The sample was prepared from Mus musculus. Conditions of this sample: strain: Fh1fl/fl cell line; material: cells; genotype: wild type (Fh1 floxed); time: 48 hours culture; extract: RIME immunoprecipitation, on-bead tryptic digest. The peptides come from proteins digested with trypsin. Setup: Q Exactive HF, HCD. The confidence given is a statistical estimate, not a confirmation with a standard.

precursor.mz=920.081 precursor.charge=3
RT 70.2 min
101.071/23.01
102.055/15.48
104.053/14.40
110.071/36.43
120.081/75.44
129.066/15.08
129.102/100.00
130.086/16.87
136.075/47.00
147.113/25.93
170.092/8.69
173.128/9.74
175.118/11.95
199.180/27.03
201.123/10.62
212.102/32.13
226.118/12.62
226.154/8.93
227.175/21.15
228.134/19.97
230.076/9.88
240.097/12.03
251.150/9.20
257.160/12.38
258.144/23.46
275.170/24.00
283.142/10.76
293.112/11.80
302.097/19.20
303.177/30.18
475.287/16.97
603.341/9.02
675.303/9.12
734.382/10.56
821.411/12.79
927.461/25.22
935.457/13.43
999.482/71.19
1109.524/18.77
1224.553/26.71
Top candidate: LLEDGEDFSLN[+0.9840]DALDSSNSMQTVQK selected as M+1 [probable]
Mods: deamidation on N11 | Molecular formula: C114H181N29O48S | Explained intensity: 56% | From protein: Keratin, type I cytoskeletal 18 (Krt18, P05784) | Position in protein: 376-400 | Neutral mass: 2757.221 Da (M+1 peak)
Fragment assignments:
  101.071 imm. Q
  102.055 imm. E
  104.053 imm. M
  120.081 imm. F
  129.102 y1-H2O
  130.086 y1-NH3
  147.113 y1
  199.180 a2
  227.175 b2
  257.160 y2-H2O
  258.144 y2-NH3
  275.170 y2
  302.097 internal EDG
  475.287 y4
  603.341 y5
  734.382 y6
  821.411 y7
  935.457 y8
  1109.524 y10
  1224.553 y11